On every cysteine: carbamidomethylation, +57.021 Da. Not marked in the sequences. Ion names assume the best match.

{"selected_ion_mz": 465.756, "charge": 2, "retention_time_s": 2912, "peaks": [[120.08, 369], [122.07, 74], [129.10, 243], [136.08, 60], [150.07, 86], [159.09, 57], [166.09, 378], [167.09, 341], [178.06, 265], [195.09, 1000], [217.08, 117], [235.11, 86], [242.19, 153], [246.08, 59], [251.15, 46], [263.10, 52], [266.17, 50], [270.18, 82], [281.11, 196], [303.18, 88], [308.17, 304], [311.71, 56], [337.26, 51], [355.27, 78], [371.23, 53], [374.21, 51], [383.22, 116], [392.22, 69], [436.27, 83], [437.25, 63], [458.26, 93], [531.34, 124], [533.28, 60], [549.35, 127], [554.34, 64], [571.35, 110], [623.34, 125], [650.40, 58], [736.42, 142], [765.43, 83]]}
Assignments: 166.09 y1, 281.11 y2, 623.34 y5, 736.42 y6, 437.25 y7 2+, 195.09 b2, 308.17 b3, 436.27 b4, 549.35 b5, 650.40 b6, 765.43 b7, 383.22 b7 2+, 263.10 y2-H2O, 531.34 b5-H2O, 266.17 b5-H2O 2+, 374.21 b7-H2O 2+, 167.09 a2, 217.08 int TD, 242.19 int IK, 251.15 int HI, 355.27 int IKI, 458.26 int KITD, 120.08 immonium F
Best hit: GHIKITDF [leaning] or GHIKLTDF [doubtful]

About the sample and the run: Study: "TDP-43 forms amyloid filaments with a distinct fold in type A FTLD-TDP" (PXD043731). Biological source: Homo sapiens. Enzyme used for proteolysis: chymotrypsin. The instrument in this experiment was Orbitrap Eclipse; ions were fragmented by HCD.